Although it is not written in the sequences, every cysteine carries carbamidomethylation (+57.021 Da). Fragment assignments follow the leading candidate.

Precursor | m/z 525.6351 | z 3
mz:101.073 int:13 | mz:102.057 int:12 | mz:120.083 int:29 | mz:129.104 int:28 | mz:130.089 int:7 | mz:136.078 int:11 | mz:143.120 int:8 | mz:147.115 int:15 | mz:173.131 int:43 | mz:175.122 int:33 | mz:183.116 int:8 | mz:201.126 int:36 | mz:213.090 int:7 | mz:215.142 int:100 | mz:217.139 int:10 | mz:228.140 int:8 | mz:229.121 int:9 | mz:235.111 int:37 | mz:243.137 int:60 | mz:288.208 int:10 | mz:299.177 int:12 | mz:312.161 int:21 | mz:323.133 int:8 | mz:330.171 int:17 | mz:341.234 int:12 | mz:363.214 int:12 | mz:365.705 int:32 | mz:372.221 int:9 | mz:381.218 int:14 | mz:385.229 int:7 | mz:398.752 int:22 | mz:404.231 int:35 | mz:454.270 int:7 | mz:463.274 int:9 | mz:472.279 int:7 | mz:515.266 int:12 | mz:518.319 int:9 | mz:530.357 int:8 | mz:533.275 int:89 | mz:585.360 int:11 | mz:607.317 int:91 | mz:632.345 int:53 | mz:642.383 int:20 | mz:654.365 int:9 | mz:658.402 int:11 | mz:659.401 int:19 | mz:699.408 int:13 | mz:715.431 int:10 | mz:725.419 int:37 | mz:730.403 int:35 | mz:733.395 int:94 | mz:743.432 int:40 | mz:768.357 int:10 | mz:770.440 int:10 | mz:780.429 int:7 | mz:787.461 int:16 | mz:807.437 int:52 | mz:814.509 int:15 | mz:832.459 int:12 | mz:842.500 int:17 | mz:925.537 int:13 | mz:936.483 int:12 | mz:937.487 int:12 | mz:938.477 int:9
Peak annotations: y1 (175.122); y3 (404.231); y4 (533.275); y5 (632.345); y6 (733.395); y7 (832.459); b3 (341.234); b5 (585.360); b6 (642.383); b7 (743.432); b7++ (372.221); b8 (842.500); b9++ (472.279); y4-H2O (515.266); b7-H2O (725.419); b7-H2O++ (363.214); b9-H2O (925.537); b9-H2O++ (463.274); a7 (715.431); a8 (814.509); Imm-Q (101.073); Imm-E (102.057); Imm-F (120.083)
Sequence: ARIPFGTVTVETQR - 0.99
Calculated monoisotopic mass: 1573.8576 Da
Explained intensity: 41%
Cleavages seen: 9 of 13
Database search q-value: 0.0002
Residues whose order the peaks leave open: A1-I3, P4-F5, T12-Q13
Apparently also in the isolation window: LESIPESFK, 2+, precursor 525.29. Ions: y1 (147.115); b2 (243.137); b3 (330.171); y3 (381.218); y5 (607.317); y7 (807.437); y8 (936.483)

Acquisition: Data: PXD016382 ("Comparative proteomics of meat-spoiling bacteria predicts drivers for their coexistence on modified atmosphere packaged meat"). Cleaved with trypsin. MS2 spectra: HCD, acquired on Q Exactive HF-X.